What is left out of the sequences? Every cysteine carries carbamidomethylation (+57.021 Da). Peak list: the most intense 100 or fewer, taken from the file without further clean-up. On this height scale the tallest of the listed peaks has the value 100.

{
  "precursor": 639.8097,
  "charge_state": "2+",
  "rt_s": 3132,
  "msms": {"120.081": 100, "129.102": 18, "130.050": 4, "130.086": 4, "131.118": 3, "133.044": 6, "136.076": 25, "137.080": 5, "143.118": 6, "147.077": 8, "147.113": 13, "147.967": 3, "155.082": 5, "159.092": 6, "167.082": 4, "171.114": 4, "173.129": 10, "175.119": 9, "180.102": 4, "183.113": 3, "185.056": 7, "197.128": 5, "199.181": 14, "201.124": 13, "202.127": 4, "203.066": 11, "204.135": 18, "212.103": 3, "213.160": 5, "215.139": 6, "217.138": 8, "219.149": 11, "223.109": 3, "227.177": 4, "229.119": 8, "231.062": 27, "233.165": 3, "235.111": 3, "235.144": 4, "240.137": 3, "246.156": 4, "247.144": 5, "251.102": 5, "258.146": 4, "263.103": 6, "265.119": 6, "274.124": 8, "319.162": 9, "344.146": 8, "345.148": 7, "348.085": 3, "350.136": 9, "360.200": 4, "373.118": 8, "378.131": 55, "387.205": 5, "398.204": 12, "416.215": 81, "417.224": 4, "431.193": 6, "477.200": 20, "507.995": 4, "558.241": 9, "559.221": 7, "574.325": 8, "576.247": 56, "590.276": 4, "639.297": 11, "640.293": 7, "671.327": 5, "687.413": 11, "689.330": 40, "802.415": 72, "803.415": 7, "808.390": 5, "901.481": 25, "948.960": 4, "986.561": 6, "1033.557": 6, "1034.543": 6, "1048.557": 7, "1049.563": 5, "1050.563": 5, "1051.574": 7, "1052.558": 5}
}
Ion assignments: 120.081 (Imm-F) | 416.215 (y4) | 802.415 (y7) | 576.247 (y5) | 378.131 (b3) | 689.330 (y6) | 231.062 (b2) | 901.481 (y8) | 477.200 (b4) | 204.135 (y2) | 129.102 (y1-18) | 199.181 (int. LL-28) | 147.113 (y1) | 398.204 (y4-18) | 219.149 (int. FV-28) | 203.066 (a2) | 350.136 (a3) | 558.241 (y5-18) | 319.162 (y3) | 373.118 (int. CPD) | 274.124 (int. LC) | 1048.557 (y9) | 559.221 (y5-17) | 803.415 (y7 13C) | 263.103 (int. DF) | 133.044 (Imm-C(cam)) | 213.160 (int. VL) | 671.327 (y6-18) | 1049.563 (y9 13C) | 387.205 (int. LLC) | 1050.563 (y9 13C2) | 247.144 (int. FV) | 130.086 (y1-17) | 227.177 (int. LL)
Candidate: DDFVLLCPDGK, probability 99%
PTMs: only the fixed ones; Formula: C56H87N13O19S; Monoisotopic mass: 1277.5962 Da; Cleavages seen: 9 of 10; Neutral mass: 1277.605 Da

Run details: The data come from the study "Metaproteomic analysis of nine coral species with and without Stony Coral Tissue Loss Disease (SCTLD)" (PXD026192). Sample details: organism: Colpophyllia natans; material: coral nubbin (tissue with skeleton). Digestion was done with trypsin. The mass spectrometer was Orbitrap Fusion Lumos.